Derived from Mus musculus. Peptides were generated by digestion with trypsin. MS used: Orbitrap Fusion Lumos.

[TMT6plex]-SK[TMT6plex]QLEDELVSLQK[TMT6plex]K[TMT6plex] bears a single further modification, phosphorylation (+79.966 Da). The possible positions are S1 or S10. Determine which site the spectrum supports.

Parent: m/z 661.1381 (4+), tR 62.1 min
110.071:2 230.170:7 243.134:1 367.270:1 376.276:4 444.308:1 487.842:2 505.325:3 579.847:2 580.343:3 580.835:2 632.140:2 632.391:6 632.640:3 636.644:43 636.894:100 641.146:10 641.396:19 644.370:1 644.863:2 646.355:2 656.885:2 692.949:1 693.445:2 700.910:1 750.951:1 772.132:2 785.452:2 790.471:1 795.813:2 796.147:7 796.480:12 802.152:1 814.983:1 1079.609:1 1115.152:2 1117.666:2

The assignment to S10 agrees with b6^2 at 580.343 and b7^2 at 644.863, while the assignment to S1 does not. Assigned site S10: [TMT6plex]-SK[TMT6plex]QLEDELVS[Phospho]LQK[TMT6plex]K[TMT6plex].

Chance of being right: 99%
Ion assignments:
intact tag: 230.170
y2^2: 367.270
y1: 376.276
y4^2: 487.842
b6^2: 580.343
precursor-H3PO4^4: 636.644
precursor-H3PO4^4 isotope: 636.894
b7^2: 644.863
precursor-NH3^4: 656.885
y8-H3PO4^2: 692.949
y8-H3PO4^2 isotope: 693.445
b10-H3PO4^2: 785.452
y10-H3PO4^2: 814.983